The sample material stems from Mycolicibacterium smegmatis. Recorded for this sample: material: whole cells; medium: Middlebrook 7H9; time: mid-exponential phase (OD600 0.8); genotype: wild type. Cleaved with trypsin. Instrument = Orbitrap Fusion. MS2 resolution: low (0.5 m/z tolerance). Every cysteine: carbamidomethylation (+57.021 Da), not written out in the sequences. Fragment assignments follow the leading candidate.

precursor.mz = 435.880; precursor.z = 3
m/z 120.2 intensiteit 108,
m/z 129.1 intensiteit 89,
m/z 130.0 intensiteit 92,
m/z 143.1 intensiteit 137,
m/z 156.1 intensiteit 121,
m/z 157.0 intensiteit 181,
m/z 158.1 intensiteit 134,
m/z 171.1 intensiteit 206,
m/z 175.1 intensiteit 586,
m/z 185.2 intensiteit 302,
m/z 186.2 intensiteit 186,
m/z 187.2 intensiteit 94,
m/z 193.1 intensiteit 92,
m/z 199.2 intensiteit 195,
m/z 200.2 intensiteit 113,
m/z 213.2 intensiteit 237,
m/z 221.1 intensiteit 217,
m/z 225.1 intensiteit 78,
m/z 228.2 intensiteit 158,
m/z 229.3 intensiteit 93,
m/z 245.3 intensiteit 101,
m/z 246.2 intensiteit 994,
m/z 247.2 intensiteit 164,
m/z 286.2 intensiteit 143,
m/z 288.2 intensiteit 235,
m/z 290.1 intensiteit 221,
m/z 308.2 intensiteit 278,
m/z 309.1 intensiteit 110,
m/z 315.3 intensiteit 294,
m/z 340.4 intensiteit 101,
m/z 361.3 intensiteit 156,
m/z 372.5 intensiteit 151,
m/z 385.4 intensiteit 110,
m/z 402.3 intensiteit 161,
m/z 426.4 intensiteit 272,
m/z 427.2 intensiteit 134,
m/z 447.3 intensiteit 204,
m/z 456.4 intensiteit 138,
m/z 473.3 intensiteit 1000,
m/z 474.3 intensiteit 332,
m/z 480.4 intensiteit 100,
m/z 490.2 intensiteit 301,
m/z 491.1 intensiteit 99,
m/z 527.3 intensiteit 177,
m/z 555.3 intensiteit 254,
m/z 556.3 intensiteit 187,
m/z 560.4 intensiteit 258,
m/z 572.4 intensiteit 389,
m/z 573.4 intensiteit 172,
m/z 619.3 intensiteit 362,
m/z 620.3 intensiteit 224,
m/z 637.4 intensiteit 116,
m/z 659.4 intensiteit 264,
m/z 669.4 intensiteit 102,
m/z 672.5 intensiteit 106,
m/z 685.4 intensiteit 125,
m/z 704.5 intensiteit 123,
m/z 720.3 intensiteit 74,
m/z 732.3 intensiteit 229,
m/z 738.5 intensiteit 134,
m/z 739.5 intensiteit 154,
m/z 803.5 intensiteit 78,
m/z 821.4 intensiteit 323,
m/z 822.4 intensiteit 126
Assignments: 175.1 = y1 | 246.2 = y2 | 361.3 = y3 | 490.2 = y4 | 637.4 = y5 | 738.5 = y6 | 171.1 = b2 | 669.4 = b6 | 473.3 = b8++ | 228.2 = y2-H2O | 720.3 = y6-H2O | 143.1 = a2 | 120.2 = immonium F | 491.1 = y4 isotope
Suggested sequence: LGLHM(+15.99)TFEDAR
Posterior probability: 0.99
Other candidates: none close
Modified residues: oxidation on M5; Share of listed intensity explained: 32%; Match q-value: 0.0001; Protein: Cyclopropane-fatty-acyl-phospholipid synthase 1 (MSMEG_1350, A0QS49); Position in protein: 179-189; Taxon: Mycolicibacterium smegmatis; Neutral mass: 1304.618 Da; Residues whose order the peaks leave open: L1-G2, L3-M5